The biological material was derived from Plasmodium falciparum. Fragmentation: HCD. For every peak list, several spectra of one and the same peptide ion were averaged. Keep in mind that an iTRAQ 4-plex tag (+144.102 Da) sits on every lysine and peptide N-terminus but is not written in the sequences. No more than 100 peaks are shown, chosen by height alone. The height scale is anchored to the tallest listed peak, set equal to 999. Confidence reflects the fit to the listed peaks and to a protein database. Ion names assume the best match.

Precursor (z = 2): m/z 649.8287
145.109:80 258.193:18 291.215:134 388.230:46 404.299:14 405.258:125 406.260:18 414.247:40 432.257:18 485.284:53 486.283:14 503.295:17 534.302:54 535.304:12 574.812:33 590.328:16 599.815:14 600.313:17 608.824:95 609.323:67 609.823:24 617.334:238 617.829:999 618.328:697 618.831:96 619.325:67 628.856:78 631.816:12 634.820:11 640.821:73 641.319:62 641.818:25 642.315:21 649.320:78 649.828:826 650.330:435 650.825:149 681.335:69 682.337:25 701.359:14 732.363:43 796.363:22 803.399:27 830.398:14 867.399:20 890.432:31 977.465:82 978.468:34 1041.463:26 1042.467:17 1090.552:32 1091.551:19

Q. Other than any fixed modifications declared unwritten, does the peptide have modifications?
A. Yes, the peptide has oxidation on M6.

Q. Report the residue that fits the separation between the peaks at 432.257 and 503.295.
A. Here the gap is 71.038, a match for alanine (A) with its residue mass of 71.037.

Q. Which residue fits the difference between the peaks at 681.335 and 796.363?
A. Observed 115.028, residue mass 115.027, matched to aspartate (D).

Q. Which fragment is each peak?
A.
145.109: tag ion
258.193: b1
291.215: y1
388.230: y2-17
405.258: y2
406.260: y2 isotope
414.247: b3-18
432.257: b3
485.284: b4-18
486.283: b4-18 isotope
503.295: b4
534.302: y3
535.304: y3 isotope
600.313: b5-18
617.334: y4-64
617.829: precursor-64^2+
618.328: precursor-64^2+ isotope
618.831: precursor-64^2+ 2nd isotope
619.325: precursor-64^2+ 3rd isotope
640.821: precursor-18^2+
641.319: precursor-18^2+ isotope
641.818: precursor-18^2+ 2nd isotope
642.315: precursor-18^2+ 3rd isotope
649.828: precursor^2+
650.330: precursor^2+ isotope
650.825: precursor^2+ 2nd isotope
681.335: y4
682.337: y4 isotope
701.359: b6-64
732.363: y5-64
796.363: y5
803.399: y6-64
830.398: b7-64
867.399: y6
890.432: y7-64
977.465: y8-64
978.468: y8-64 isotope
1041.463: y8
1042.467: y8 isotope

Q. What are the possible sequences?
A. LSSADM[+15.9949]ENK
Confidence: 99%

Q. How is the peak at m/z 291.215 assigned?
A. Ion y1 is the peak at m/z 291.215: the last residue (K), charge 1+.

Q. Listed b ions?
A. b1, b3 and b4.

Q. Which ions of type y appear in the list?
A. y1, y2, y3, y4, y5, y6 and y8.